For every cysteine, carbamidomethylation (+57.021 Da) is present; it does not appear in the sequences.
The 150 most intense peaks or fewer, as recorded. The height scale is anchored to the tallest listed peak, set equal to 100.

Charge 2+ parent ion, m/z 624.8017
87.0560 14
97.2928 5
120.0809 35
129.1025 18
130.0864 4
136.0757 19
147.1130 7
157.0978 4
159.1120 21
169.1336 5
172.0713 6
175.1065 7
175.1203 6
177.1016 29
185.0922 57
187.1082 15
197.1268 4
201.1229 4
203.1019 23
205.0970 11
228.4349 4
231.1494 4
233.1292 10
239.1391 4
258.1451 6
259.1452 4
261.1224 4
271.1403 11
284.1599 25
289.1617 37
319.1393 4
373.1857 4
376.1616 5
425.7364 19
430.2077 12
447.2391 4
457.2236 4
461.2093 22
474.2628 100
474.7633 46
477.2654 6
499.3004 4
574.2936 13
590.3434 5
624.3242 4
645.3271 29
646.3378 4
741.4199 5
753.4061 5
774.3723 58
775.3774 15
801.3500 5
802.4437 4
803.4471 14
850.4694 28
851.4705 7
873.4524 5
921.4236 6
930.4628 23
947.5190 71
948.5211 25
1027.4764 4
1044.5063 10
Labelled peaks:
175.12: y1
289.16: y2
461.21: y4
574.29: y5
645.33: y6
774.37: y7
930.46: y9
1044.51: y10
205.10: b2
319.14: b3
376.16: b4
1027.48: y10-NH3
457.22: b5-H2O
177.10: a2
271.14: internal NGV
87.06: imm. N
120.08: imm. F
775.38: y7 isotope
Top hit: GFNGVEALGDNR
Est. probability: 0.99
Other contenders: n/a
Molecular formula: C52H81N17O19
Calculated mass: 1247.5895 Da
Error: -0.5 ppm
Backbone bonds with an ion: 9 of 11
Protein's organism: Caulobacter vibrioides

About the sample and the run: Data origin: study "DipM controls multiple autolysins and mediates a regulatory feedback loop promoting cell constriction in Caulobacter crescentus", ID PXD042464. Sample species: Caulobacter vibrioides. Recorded for this sample: strain: NA1000 derivative; material: cells; extract: anti-FLAG co-immunoprecipitation after formaldehyde crosslinking. Protein digestion was performed with trypsin. Spectra from Q Exactive Plus, fragmentation method HCD.